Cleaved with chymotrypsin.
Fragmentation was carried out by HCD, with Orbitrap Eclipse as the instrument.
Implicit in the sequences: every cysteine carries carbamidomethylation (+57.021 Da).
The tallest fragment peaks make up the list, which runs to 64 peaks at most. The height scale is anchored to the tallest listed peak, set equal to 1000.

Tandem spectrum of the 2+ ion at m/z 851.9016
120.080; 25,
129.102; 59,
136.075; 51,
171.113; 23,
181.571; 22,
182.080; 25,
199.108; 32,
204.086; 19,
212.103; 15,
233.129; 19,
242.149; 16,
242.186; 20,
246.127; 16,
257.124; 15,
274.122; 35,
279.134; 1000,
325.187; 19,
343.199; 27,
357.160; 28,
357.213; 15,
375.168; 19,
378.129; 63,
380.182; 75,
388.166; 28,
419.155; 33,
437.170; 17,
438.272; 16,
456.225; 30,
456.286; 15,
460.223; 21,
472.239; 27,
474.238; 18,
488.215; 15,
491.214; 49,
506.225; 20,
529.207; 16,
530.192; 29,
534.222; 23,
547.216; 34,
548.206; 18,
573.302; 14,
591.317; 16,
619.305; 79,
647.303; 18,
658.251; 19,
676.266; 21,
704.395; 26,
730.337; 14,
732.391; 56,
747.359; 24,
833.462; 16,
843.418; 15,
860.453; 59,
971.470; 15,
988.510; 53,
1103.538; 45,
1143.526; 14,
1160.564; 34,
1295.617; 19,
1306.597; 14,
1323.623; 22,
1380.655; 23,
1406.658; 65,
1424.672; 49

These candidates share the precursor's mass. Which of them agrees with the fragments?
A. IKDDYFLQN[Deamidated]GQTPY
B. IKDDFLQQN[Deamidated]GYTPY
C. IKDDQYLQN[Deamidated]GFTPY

Select B (IKDDFLQQN[Deamidated]GYTPY). b and y ions matched to peaks: 8 for A, 14 for B and 8 for C.

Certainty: near certain, 98%
Ion assignments:
182.080: y1
279.134: y2
380.182: y3
242.186: b2
357.213: b3
472.239: b4
619.305: b5
732.391: b6
860.453: b7
988.510: b8
1103.538: b9
1160.564: b10
1323.623: b11
1424.672: b12
843.418: b7-NH3
1143.526: b10-NH3
1306.597: b11-NH3
1406.658: b12-H2O
591.317: a5
704.395: a6
171.113: internal-TP-CO
199.108: internal-TP
242.149: internal-LQ
257.124: internal-QQ
378.129: internal-DDF
437.170: internal-N[Deamidated]GYT
491.214: internal-DDFL
506.225: internal-KDDF
120.080: imm F
136.075: imm Y